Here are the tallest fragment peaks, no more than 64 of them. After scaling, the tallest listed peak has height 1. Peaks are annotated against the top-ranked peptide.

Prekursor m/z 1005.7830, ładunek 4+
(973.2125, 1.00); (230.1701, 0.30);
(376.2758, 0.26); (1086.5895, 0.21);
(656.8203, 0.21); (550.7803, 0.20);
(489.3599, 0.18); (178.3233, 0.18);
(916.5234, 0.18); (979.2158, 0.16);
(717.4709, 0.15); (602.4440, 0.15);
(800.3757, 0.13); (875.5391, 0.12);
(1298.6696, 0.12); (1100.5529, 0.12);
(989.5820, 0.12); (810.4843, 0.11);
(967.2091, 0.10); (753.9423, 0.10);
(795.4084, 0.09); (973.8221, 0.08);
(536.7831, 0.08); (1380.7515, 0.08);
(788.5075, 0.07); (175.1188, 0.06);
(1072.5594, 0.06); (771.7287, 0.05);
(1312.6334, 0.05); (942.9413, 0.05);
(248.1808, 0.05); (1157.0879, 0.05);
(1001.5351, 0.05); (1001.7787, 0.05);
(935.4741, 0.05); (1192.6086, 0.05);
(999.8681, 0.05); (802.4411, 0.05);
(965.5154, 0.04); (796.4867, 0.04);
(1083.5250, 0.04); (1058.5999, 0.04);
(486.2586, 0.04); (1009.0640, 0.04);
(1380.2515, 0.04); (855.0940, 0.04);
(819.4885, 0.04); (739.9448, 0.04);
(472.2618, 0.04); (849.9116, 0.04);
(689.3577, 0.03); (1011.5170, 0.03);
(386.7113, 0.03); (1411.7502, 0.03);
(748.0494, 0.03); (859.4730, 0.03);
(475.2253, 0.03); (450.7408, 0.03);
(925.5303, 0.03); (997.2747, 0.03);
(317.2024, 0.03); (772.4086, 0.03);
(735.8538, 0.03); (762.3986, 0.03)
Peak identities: none made
Best match: not identified
Measured neutral mass: 4019.103 Da

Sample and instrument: organism=Mus musculus. Tissue proteins extracted, trypsin digested, TMT 10-plex labeled and pooled; acetyl-lysine immunoaffinity enrichment, then TiO2 phosphopeptide enrichment of flow-through; 2D nanoLC-MS/MS on Dionex UltiMate 3000 with Orbitrap Fusion Lumos, MS2 quantification. Sample details: strain: C57BL/6J; material: quadriceps muscle; extract: TiO2 phosphopeptide enrichment (acetyl-lysine flow-through); sex: male; mixed groups: young, aged, aged + Corylin, pooled reference. Digestion: trypsin. Mass spectrometer: Orbitrap Fusion Lumos.